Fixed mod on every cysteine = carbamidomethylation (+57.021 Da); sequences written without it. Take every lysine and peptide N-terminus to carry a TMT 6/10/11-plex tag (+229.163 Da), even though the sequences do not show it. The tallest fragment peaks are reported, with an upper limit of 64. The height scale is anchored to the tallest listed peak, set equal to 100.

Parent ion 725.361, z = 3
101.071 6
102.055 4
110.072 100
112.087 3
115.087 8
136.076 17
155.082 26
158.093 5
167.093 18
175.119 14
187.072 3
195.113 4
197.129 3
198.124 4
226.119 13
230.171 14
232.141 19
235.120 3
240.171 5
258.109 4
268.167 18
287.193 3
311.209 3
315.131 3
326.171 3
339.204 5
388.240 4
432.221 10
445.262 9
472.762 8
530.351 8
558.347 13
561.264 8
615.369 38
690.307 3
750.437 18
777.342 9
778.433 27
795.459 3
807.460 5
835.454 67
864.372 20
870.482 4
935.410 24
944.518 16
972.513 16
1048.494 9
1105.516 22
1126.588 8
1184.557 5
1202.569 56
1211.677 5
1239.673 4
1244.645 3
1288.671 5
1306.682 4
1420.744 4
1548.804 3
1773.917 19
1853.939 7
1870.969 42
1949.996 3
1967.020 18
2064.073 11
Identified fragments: y1 175.119 | y2 232.141 | y4 432.221 | y5 561.264 | y6 690.307 | y7 777.342 | y8 864.372 | y9 935.410 | y10 1048.494 | y11 1105.516 | y12 1202.569 | b1 287.193 | b2 388.240 | b3 445.262 | b4 558.347 | b5 615.369 | b6 778.433 | b7 835.454 | b8 972.513 | b10 1126.588 | b11 1239.673 | y1-NH3 158.093 | y12-H2O 1184.557 | a4 530.351 | a6 750.437 | a7 807.460 | a8 944.518 | a11 1211.677 | int. PG 155.082 | int. EG 187.072 | int. HP 235.120 | int. AEG 258.109 | int. PGL 268.167 | int. PGLA 339.204 | immonium E 102.055 | immonium H 110.072 | immonium R-NH3 112.087 | immonium Y 136.076 | tag ion 230.171
Call: GTGLGYGHPGLASSEEAEGR, 0.99
Bond coverage: 18 of 19
Protein match: RNA-binding protein 6 (RBM6, P78332)
Location: 1067-1086

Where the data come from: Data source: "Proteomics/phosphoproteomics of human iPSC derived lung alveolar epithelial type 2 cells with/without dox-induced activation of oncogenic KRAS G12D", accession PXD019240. Source organism: Homo sapiens. Recorded for this sample: strain: iPSC line with NKX2-1 GFP and SFTPC tdTomato reporters; material: iPSC-derived alveolar epithelial type 2 cells; genotype: doxycycline-inducible KRAS G12D in AAVS1; extract: whole proteome; tmt mix: doxycycline vs vehicle. Proteins were cut into peptides with trypsin. Mass spectrometer used: Q Exactive HF-X. Note that fragments of known charge are reported as if singly charged.